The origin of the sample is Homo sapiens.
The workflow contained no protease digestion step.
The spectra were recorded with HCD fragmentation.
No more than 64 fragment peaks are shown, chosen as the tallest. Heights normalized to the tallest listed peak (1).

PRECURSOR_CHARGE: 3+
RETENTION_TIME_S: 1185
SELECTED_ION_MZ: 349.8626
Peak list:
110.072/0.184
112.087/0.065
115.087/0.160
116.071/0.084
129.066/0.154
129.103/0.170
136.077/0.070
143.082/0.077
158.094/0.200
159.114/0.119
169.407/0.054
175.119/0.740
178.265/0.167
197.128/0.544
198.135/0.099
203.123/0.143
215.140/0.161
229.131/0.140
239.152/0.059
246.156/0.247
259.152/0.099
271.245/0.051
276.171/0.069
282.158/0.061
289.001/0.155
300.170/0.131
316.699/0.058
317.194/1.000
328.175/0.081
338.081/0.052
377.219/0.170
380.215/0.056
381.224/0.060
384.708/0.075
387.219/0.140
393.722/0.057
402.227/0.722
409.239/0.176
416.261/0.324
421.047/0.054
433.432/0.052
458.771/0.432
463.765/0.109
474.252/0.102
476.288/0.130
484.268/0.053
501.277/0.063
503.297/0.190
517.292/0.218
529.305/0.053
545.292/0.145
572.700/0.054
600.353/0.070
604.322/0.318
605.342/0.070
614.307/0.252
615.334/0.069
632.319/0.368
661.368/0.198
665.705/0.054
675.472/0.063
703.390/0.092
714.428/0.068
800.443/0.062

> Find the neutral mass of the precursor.
It comes to 1046.566 Da, via (m/z − 1.00728) × 3.

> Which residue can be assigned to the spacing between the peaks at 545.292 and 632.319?
Here the gap is 87.027, a match for serine (S) with its residue mass of 87.032.

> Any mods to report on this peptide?
Yes, the peptide is modified: oxidation on M5.

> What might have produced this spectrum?
RVAAM[+15.9949]SVAAR
How sure: very high, 99%

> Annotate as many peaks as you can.
112.09 -> imm R-17, 158.09 -> y1-17, 175.12 -> y1, 229.13 -> y2-17, 239.15 -> b2-17, 246.16 -> y2, 300.17 -> y3-17, 317.19 -> y3, 381.22 -> b4-17, 416.26 -> y4, 503.30 -> y5, 517.29 -> a5, 545.29 -> b5, 604.32 -> a6, 614.31 -> b6-18, 632.32 -> b6

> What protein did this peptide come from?
Pre-mRNA-splicing factor ATP-dependent RNA helicase DHX16 (DHX16, O60231), residues 455 to 464.

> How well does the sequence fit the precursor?
The m/z should be 349.8624 in theory, so the error is +0.5 ppm.